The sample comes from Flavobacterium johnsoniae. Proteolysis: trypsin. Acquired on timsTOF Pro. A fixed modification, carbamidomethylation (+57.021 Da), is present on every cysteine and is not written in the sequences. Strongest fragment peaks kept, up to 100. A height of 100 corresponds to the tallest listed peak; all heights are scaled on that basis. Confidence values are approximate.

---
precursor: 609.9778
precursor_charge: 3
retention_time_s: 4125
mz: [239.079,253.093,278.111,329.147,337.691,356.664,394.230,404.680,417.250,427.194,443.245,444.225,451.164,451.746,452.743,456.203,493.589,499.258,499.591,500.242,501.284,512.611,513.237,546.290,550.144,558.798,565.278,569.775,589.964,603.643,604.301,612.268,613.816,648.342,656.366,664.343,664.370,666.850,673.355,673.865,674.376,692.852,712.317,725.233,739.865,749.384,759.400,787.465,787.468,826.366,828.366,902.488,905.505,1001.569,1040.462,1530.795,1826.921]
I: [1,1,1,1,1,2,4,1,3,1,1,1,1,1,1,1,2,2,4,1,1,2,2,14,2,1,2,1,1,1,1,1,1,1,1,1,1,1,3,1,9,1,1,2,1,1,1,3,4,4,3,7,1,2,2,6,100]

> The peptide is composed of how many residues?
Peptide length = 14 residues.

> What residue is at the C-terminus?
R, arginine.

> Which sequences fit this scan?
(-17.03)-QWWQTNVDIKELER
Confidence: 0.90

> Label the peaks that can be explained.
329.147 = internal NVD, 337.691 = y5^2, 394.230 = y6^2, 417.250 = y3, 443.245 = y7-NH3^2, 451.746 = y7^2, 456.203 = a3, 501.284 = y8^2, 546.290 = y4, 604.301 = precursor-NH3^3, 612.268 = b4, 656.366 = y5-H2O, 664.343 = y11-NH3^2, 674.376 = y5, 787.468 = y6, 902.488 = y7, 1001.569 = y8, 1530.795 = y12

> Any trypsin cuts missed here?
1 skipped, after K10.

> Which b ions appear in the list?
b4.